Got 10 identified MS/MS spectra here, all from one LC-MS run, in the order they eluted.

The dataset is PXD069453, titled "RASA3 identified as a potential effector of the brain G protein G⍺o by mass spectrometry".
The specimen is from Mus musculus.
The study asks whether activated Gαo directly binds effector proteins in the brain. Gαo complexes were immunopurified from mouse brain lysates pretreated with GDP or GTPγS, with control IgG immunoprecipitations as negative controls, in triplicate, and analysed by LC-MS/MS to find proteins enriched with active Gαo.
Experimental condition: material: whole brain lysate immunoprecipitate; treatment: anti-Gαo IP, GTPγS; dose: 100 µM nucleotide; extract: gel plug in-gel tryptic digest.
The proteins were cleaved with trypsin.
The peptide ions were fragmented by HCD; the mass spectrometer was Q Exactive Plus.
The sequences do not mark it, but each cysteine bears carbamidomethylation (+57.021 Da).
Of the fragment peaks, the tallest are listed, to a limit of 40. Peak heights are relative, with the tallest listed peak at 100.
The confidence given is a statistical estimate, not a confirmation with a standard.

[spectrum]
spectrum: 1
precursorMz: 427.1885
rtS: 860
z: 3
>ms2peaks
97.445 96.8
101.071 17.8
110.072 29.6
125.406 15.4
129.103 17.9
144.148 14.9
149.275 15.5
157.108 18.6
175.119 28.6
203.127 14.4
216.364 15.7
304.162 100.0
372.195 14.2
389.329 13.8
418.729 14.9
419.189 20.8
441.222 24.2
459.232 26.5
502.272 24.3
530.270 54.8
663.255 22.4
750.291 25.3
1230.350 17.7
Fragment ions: 157.108 -> y1-H2O, 175.119 -> y1, 304.162 -> y2, 419.189 -> y3, 441.222 -> b4-H2O, 459.232 -> b4, 502.272 -> a5, 530.270 -> b5, 663.255 -> y5, 750.291 -> y6
Rank 1: RNTSASDEDER, probability 0.99
Calculated monoisotopic mass: 1278.5436 Da
Explained intensity: 54%
Bonds covered: 6 of 10
Measured neutral mass: 1278.544 Da

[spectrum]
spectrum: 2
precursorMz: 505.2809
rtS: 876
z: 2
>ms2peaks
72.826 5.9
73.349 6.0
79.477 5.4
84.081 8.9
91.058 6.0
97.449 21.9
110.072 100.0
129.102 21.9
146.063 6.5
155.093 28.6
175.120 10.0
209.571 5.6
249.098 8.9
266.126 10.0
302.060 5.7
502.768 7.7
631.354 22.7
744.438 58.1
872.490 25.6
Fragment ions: 84.081 -> imm. K-NH3, 110.072 -> imm. H, 175.120 -> y1, 249.098 -> b2-NH3, 266.126 -> b2, 631.354 -> y5, 744.438 -> y6, 872.490 -> y7
Rank 1: HQLAEQKR, probability 0.98
Calculated monoisotopic mass: 1008.5465 Da
Explained intensity: 67%
Bonds covered: 4 of 7
From protein: E3 ubiquitin-protein ligase NRDP1 (Rnf41, Q8BH75)
Taxon: Mus musculus
Measured neutral mass: 1008.547 Da

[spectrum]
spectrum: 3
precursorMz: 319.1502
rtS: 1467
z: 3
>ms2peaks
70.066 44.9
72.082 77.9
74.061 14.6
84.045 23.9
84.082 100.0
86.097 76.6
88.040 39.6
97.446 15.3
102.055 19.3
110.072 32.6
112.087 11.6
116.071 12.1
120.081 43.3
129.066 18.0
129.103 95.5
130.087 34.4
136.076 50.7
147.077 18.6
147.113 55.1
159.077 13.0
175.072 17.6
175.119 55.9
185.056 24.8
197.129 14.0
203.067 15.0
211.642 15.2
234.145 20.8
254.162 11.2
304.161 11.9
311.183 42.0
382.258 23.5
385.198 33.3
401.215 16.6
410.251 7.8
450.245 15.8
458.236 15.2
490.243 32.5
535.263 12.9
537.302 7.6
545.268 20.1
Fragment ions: 74.061 -> y1^2+, 84.082 -> imm. K-NH3, 88.040 -> a1, 120.081 -> imm. F, 129.103 -> y1-H2O, 130.087 -> y1-NH3, 147.113 -> y1, 203.067 -> a2, 211.642 -> y3^2+, 537.302 -> y4
Rank 1: DDSTDFKK, probability 0.90
Calculated monoisotopic mass: 954.4294 Da
Explained intensity: 35%
Bonds covered: 3 of 7
From protein: Protein phosphatase 1 regulatory subunit 12A (Ppp1r12a, Q9DBR7)
Taxon: Mus musculus
Measured neutral mass: 954.429 Da

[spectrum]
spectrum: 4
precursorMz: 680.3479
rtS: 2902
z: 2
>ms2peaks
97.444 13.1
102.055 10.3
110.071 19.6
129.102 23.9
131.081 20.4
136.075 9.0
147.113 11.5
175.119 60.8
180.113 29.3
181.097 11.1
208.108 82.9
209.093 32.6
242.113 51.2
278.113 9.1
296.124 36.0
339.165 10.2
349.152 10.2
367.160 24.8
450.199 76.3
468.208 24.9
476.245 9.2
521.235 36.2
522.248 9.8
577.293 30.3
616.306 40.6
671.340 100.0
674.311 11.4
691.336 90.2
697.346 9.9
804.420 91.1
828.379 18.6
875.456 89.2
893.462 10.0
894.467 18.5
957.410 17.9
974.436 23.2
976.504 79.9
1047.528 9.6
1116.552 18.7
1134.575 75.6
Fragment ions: 102.055 -> imm. E, 175.119 -> y1, 208.108 -> b2-H2O, 209.093 -> b2-NH3, 296.124 -> b3-NH3, 367.160 -> b4-NH3, 468.208 -> b5-NH3, 476.245 -> y4, 577.293 -> y5, 671.340 -> precursor-H2O^2+, 674.311 -> y6-NH3, 691.336 -> y6, 804.420 -> y7, 875.456 -> y8, 976.504 -> y9, 1134.575 -> y11
Rank 1: QPSATALNTTAER, probability 0.99
Calculated monoisotopic mass: 1358.6790 Da
Explained intensity: 63%
Bonds covered: 8 of 12
From protein: G protein-regulated inducer of neurite outgrowth 3 (Gprin3, Q8BWS5)
Taxon: Mus musculus
Measured neutral mass: 1358.681 Da

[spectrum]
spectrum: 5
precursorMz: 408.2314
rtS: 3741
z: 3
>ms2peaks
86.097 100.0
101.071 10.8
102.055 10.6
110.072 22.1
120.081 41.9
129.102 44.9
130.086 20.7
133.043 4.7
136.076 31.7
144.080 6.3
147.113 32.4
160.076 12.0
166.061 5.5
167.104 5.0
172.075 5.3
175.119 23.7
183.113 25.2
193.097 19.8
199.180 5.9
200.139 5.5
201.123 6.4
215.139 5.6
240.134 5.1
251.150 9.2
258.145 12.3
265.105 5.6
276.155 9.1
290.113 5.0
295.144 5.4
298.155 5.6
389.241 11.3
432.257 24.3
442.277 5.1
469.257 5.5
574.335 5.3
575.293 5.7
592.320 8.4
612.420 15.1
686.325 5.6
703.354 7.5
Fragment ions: 86.097 -> imm. L/I, 101.071 -> imm. Q, 102.055 -> a1, 110.072 -> imm. H, 129.102 -> y1-H2O, 130.086 -> y1-NH3, 147.113 -> y1, 201.123 -> a2, 240.134 -> b4^2+, 251.150 -> internal IH, 258.145 -> y2-H2O, 276.155 -> y2, 389.241 -> y3, 575.293 -> b5-H2O, 703.354 -> b6-H2O
Rank 1: EVIHNQLLEK, probability 0.90
Calculated monoisotopic mass: 1221.6717 Da
Explained intensity: 52%
Bonds covered: 4 of 9
From protein: Prefoldin subunit 1 (Pfdn1, Q9CWM4)
Taxon: Mus musculus
Measured neutral mass: 1221.672 Da

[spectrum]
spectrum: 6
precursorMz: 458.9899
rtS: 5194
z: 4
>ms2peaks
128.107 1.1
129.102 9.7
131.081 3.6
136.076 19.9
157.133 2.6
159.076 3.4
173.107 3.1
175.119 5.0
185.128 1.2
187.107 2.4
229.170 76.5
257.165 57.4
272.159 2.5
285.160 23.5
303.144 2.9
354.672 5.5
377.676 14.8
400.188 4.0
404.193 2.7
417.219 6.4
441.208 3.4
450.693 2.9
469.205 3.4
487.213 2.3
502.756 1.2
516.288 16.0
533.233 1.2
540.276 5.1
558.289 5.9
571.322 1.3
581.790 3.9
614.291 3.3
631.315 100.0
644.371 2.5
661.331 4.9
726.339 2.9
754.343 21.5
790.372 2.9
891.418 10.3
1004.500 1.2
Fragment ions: 303.144 -> y2, 404.193 -> y3, 502.756 -> y8^2+, 533.233 -> y4, 540.276 -> b6-H2O, 558.289 -> b6, 581.790 -> y10^2+, 661.331 -> y5, 790.372 -> y6, 891.418 -> y7, 1004.500 -> y8
Rank 1: VKGDGTISAITEKETHF, probability 0.90
Calculated monoisotopic mass: 1831.9316 Da
Explained intensity: 9%
Bonds covered: 9 of 16
From protein: Sodium- and chloride-dependent GABA transporter 3 (Slc6a11, P31650)
Taxon: Mus musculus
Measured neutral mass: 1831.930 Da

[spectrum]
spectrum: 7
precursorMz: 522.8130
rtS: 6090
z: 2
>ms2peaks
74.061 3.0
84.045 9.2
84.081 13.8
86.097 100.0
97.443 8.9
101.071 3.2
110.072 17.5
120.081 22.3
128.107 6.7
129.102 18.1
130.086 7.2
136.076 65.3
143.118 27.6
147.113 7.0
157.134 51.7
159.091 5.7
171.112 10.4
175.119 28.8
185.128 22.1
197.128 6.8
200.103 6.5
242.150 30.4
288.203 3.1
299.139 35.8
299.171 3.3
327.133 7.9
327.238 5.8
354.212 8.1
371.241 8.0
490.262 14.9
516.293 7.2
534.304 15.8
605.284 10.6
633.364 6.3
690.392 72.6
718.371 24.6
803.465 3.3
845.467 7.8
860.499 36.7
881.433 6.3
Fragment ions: 86.097 -> imm. L/I, 136.076 -> imm. Y, 143.118 -> internal LG-CO, 157.134 -> a2, 171.112 -> internal LG, 175.119 -> y1, 185.128 -> b2, 197.128 -> internal PV, 242.150 -> b3, 354.212 -> y3-NH3, 371.241 -> y3, 516.293 -> y4-H2O, 534.304 -> y4, 690.392 -> y6, 860.499 -> y8
Rank 1: ALGIGVYPVR, probability 0.99
Calculated monoisotopic mass: 1043.6128 Da
Explained intensity: 66%
Bonds covered: 6 of 9
From protein: Membrane-associated phosphatidylinositol transfer protein 1 (Pitpnm1, O35954)
Taxon: Mus musculus
Measured neutral mass: 1043.611 Da

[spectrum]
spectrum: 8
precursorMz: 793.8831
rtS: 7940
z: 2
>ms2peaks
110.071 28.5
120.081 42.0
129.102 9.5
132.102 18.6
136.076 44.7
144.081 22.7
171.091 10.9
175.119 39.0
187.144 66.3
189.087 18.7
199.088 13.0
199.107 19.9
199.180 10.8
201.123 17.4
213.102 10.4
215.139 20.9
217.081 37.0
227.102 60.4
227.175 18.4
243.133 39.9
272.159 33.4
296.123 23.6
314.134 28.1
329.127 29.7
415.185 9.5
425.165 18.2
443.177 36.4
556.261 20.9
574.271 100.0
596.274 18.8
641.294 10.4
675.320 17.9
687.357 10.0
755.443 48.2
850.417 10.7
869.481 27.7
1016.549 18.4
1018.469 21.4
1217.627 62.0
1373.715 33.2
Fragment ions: 132.102 -> y1, 136.076 -> imm. Y, 243.133 -> y2-H2O, 296.123 -> internal PES-H2O, 314.134 -> internal PES, 415.185 -> internal STPE, 443.177 -> internal PESE, 556.261 -> y5-H2O, 574.271 -> y5, 641.294 -> b6, 675.320 -> y6
Rank 1: YGSGYLLASTPESEL, probability 0.90
Calculated monoisotopic mass: 1585.7512 Da
Explained intensity: 31%
Bonds covered: 4 of 14
From protein: Sodium-dependent neutral amino acid transporter SLC6A17 (Slc6a17, Q8BJI1)
Taxon: Mus musculus
Measured neutral mass: 1585.752 Da
Probable co-eluting peptide: TIGVSNFNPLQIER, charge 2, m/z 794.43; its peaks: 175.119 -> y1, 215.139 -> b2, 272.159 -> b3, 755.443 -> y6, 869.481 -> y7, 1016.549 -> y8, 1217.627 -> y10, 1373.715 -> y12

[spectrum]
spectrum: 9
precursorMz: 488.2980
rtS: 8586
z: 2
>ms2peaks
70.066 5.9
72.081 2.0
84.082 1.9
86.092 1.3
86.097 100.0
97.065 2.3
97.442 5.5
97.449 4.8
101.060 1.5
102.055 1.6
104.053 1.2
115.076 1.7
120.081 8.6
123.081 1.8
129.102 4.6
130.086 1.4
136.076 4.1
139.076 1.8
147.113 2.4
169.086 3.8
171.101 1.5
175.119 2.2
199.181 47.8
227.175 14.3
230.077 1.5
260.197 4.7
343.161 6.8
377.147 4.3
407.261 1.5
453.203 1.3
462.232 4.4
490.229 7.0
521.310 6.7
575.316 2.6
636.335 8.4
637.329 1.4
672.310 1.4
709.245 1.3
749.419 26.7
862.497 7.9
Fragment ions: 84.082 -> imm. K-NH3, 86.097 -> imm. L/I, 120.081 -> imm. F, 129.102 -> y1-H2O, 130.086 -> y1-NH3, 147.113 -> y1, 199.181 -> a2, 227.175 -> b2, 230.077 -> internal DN, 260.197 -> y2, 343.161 -> internal LDN, 377.147 -> internal DNF, 407.261 -> y3, 490.229 -> internal LDNF, 521.310 -> y4, 636.335 -> y5, 749.419 -> y6, 862.497 -> y7
Rank 1: LLLDNFLK, probability 0.99
Calculated monoisotopic mass: 974.5801 Da
Explained intensity: 82%
Bonds covered: 7 of 7
From protein: Kinesin-like protein KIF21B (Kif21b, Q9QXL1)
Taxon: Mus musculus
Measured neutral mass: 974.581 Da

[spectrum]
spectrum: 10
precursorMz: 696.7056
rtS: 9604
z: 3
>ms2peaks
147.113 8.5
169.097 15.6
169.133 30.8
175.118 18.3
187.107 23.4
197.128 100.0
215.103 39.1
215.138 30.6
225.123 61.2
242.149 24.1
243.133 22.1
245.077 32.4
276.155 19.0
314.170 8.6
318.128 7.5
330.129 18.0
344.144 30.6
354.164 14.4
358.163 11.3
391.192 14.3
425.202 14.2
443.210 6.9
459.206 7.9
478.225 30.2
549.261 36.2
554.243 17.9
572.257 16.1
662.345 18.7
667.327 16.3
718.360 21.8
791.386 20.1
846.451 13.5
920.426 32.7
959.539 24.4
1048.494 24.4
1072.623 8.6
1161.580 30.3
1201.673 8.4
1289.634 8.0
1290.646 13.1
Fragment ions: 147.113 -> y1, 187.107 -> a2, 215.103 -> b2, 276.155 -> y2, 314.170 -> internal AEI, 318.128 -> internal TTD, 344.144 -> b3, 358.163 -> internal DEL, 443.210 -> internal AEIE, 459.206 -> internal DELT, 718.360 -> y6, 846.451 -> y7, 959.539 -> y8, 1072.623 -> y9, 1201.673 -> y10
Rank 1: VDELTTDLEILKAEIEEK, probability 0.99
Calculated monoisotopic mass: 2087.0885 Da
Explained intensity: 27%
Bonds covered: 9 of 17
From protein: Dynactin subunit 1 (Dctn1, O08788)
Taxon: Mus musculus
Measured neutral mass: 2087.095 Da